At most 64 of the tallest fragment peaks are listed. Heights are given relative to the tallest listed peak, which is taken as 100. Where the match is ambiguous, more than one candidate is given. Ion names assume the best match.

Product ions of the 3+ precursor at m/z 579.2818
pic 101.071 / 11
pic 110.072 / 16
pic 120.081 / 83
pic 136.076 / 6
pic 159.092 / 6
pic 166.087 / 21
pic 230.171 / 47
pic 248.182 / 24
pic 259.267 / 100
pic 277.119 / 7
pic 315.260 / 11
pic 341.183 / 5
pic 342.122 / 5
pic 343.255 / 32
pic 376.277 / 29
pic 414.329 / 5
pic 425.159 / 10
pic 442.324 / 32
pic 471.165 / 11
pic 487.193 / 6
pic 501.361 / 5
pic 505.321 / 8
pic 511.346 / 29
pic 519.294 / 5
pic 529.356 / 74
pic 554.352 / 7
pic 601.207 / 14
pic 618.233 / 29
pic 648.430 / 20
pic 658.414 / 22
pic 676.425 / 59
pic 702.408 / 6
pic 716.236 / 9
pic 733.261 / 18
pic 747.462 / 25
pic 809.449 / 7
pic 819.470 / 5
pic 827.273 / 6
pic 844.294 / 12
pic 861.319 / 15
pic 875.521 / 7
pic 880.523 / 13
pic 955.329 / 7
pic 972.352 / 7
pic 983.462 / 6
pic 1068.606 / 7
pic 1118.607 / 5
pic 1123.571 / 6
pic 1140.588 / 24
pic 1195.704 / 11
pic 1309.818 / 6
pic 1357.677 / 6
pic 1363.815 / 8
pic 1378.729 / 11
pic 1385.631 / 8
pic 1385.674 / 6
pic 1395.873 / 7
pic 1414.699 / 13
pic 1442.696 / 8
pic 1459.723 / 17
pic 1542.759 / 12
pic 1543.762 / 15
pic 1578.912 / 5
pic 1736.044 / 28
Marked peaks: no ion series assigned
First choice: no reliable match

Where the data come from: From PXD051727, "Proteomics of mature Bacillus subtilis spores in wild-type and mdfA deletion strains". Species sampled: Bacillus subtilis PY79. Sample conditions: strain: PY79; material: mature spores; extract: high pH reversed-phase peptide fraction; fraction: 5. Proteins were cut into peptides with trypsin. Acquisition was done on Orbitrap Fusion.